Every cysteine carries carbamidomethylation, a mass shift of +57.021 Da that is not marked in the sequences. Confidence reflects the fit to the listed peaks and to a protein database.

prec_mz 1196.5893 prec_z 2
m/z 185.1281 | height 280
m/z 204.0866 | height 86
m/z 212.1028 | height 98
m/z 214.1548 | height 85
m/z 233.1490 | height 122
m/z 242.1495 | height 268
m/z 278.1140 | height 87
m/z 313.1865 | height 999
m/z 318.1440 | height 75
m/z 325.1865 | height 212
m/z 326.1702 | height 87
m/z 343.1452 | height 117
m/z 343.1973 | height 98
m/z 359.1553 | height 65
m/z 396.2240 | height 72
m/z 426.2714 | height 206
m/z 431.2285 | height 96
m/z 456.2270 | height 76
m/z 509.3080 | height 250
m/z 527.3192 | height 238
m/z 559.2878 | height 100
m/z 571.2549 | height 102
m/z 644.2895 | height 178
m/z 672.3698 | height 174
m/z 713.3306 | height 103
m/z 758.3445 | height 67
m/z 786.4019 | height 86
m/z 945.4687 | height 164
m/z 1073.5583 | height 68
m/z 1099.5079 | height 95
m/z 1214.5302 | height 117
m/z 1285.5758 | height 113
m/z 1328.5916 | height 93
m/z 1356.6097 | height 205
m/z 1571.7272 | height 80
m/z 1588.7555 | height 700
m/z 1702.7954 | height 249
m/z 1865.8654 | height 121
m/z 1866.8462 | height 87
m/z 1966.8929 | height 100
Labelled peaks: 185.1281 = b2, 212.1028 = int NP, 214.1548 = int IQ-28, 233.1490 = y2, 242.1495 = int IQ, 278.1140 = int YN, 313.1865 = b3, 325.1865 = int QLT-18, 343.1452 = int PNM, 343.1973 = int QLT, 359.1553 = int DAAT, 426.2714 = b4, 456.2270 = int PNMI, 509.3080 = b5-18, 527.3192 = b5, 571.2549 = int PNMID, 644.2895 = int PDESSK, 672.3698 = b6-18, 786.4019 = b7-18, 945.4687 = y9, 1073.5583 = y10, 1571.7272 = y15-17, 1588.7555 = y15, 1702.7954 = y16, 1865.8654 = y17, 1966.8929 = y18
Best match: AIQLTYNPDESSKPNMIDAATL
Certainty: 90%
Close rivals: none
Mods: none
Elemental formula: C103H166N26O37S
Theoretical neutral mass: 2391.1628 Da
Protein: Fibrinogen gamma chain (FGG, P02679)
Location: 89-110
Species: Homo sapiens
Residues whose order the peaks leave open: A1-I2, P8-S12, P14-A20, T21-L22

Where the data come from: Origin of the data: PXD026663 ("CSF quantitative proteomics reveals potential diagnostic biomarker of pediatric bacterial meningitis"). Origin (species): Homo sapiens. Experimental condition: material: cerebrospinal fluid. Proteolysis: trypsin. Analysis was carried out on Q Exactive. The software merged each recognised isotope cluster into one peak at charge 1.